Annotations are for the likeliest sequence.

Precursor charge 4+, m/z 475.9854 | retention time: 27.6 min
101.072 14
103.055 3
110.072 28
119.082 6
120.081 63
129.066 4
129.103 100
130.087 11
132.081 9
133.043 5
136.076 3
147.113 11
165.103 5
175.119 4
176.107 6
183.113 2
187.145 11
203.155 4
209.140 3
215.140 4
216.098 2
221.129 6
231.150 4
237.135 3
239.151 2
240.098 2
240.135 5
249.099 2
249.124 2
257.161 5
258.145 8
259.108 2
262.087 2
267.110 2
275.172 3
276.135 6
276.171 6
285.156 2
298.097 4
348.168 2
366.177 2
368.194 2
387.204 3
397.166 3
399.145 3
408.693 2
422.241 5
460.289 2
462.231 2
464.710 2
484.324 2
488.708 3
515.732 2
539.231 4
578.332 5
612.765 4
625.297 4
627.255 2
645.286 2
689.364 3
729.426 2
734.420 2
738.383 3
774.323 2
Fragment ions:
mz,ion
147.113,y_1 +K
275.172,y_2 +Q
422.241,y_3 +F
578.332,y_5 +GV
130.087,y_1-NH3
257.161,y_2-H2O
258.145,y_2-NH3
689.364,y_6-NH3
387.204,b_3-H2O
129.103,a_1
276.171,a_2
209.140,int HV-CO
221.129,int FT-CO
237.135,int HV
249.099,int EH-H2O
249.124,int FT
262.087,int TC[Carbamidomethyl]
267.110,int EH
276.135,int FQ
285.156,int QGV
298.097,int C[Carbamidomethyl]H
348.168,int HVE-H2O
366.177,int HVE
397.166,int C[Carbamidomethyl]HV
399.145,int TC[Carbamidomethyl]H
101.072,imm(Q)
110.072,imm(H)
120.081,imm(F)
133.043,imm(C(cam))
Rank 1: [Carbamidomethyl]-VFTC[Carbamidomethyl]HVEHQQGVFQK 0.30

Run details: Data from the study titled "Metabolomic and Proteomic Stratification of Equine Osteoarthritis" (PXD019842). Sample source (organism): Equus caballus. Proteolysis was carried out with trypsin. Instrument = Q Exactive.